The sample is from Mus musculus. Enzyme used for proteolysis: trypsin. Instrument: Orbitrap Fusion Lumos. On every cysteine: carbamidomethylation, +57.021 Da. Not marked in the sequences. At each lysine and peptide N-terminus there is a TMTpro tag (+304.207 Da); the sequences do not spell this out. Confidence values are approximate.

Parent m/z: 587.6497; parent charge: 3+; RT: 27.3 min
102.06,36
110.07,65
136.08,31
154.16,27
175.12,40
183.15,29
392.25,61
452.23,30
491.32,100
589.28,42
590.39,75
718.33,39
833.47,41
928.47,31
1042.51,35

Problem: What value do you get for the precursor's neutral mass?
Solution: The neutral mass is 1759.927 Da, from (m/z − 1.00728) × 3.

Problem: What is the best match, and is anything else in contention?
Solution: SVVEGGPLEHNYR
Estimated confidence: 99%

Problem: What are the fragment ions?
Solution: Imm-E at 102.06 | Imm-H at 110.07 | Imm-Y at 136.08 | y1 at 175.12 | b1 at 392.25 | y3 at 452.23 | b2 at 491.32 | b3 at 590.39 | y5 at 718.33 | b6 at 833.47 | y7 at 928.47 | y9 at 1042.51

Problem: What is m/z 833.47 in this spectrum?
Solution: m/z 833.47 is due to b6, that is, the first 6 residues (SVVEGG), charge 1+.

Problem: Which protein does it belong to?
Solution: Carbonic anhydrase 5B, mitochondrial (Ca5b, Q9QZA0), residues 113 to 125.

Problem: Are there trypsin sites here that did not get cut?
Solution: No.

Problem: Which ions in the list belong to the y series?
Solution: y1, y3, y5, y7 and y9.